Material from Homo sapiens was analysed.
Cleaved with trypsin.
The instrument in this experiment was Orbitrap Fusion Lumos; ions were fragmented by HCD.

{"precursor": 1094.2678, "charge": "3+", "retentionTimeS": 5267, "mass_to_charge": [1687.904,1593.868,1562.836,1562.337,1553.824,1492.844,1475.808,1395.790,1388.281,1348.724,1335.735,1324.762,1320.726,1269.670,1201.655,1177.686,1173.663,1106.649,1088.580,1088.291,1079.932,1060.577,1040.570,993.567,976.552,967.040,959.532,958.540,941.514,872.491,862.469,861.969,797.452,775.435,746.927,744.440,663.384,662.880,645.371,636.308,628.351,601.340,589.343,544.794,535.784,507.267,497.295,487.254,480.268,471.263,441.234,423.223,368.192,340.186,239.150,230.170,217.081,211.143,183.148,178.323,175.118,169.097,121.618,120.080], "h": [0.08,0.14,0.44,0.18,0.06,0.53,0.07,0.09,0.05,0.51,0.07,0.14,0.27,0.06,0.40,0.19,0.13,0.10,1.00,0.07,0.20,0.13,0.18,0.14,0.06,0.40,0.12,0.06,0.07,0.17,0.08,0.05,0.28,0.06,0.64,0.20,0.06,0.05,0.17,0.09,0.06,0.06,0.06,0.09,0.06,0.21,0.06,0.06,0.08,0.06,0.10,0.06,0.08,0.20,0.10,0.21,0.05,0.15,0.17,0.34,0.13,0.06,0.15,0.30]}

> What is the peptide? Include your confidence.
1) VRELFVQSEIFPLETPAFAIK[TMT6plex]EQGFR	99%

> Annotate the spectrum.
{"b2-NH3^2": 120.080, "PA internal": 169.097, "y1": 175.118, "PL-CO internal": 183.148, "PL internal": 211.143, "SE internal": 217.081, "cleaved tag": 230.170, "b2-NH3": 239.150, "PLE internal": 340.186, "b3-NH3": 368.192, "PLET internal": 441.234, "b8-H2O^2": 471.263, "b8^2": 480.268, "EIFP internal": 487.254, "y4": 507.267, "b9-H2O^2": 535.784, "b9^2": 544.794, "y8^2": 589.343, "b10^2": 601.340, "b5-NH3": 628.351, "y5": 636.308, "b5": 645.371, "y9^2": 662.880, "y9^2+i": 663.384, "b6": 744.440, "y11^2": 746.927, "y12^2": 797.452, "y13^2": 861.969, "y13^2+i": 862.469, "b7": 872.491, "b8-H2O": 941.514, "b8": 959.532, "y15^2": 967.040, "y6-NH3": 976.552, "y6": 993.567, "y16^2": 1040.570, "a9": 1060.577, "b9": 1088.580, "y7": 1106.649, "a10": 1173.663, "y8": 1177.686, "b10": 1201.655, "a11": 1320.726, "y9": 1324.762, "b11": 1348.724, "y10": 1395.790, "y11-NH3": 1475.808, "y11": 1492.844, "b25^2": 1553.824, "b14": 1687.904}